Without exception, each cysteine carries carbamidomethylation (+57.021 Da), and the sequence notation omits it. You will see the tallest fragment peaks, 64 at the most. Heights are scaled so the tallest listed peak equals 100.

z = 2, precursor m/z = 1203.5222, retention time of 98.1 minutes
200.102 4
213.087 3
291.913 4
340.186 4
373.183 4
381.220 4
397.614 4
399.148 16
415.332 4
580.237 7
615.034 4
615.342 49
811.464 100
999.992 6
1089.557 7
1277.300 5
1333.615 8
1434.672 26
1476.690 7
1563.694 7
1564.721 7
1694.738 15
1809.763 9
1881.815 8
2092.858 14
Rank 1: QANPDADMETEDYDPVPEITR, very likely
Modifications: none; Chemical formula: C100H152N26O41S; Theoretical neutral mass: 2405.0329 Da; Mass error: -1.3 ppm; Share of listed intensity explained: 82%; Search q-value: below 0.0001; Protein match: VCP (MEDL_2453, A0A8S3PVZ6); Species: Mytilus edulis; Neutral mass: 2405.030 Da; Order taken from the database: Q1-A2, P4-A6, E11-D12, Y13-D14, P15-V16, P17-R21
Ions assigned:
- 200.102: b(2)+
- 213.087: int(PD)
- 340.186: int(PEI)
- 399.148: int(PDAD)
- 580.237: b(6)-NH3+
- 615.342: y(5)+
- 811.464: y(7)+
- 1089.557: y(9)+
- 1333.615: y(11)+
- 1434.672: y(12)+
- 1563.694: y(13)+
- 1694.738: y(14)+
- 1809.763: y(15)+
- 2092.858: y(18)+

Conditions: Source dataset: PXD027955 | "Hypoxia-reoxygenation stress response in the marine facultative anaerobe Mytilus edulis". The specimen is from Mytilus edulis. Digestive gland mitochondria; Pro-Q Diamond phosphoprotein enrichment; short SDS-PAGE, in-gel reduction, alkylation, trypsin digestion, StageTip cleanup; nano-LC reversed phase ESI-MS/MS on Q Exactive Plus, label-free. Recorded for this sample: material: digestive gland mitochondria; extract: phosphoprotein enrichment; treatment: normoxic control. Enzymatic digestion was performed using trypsin.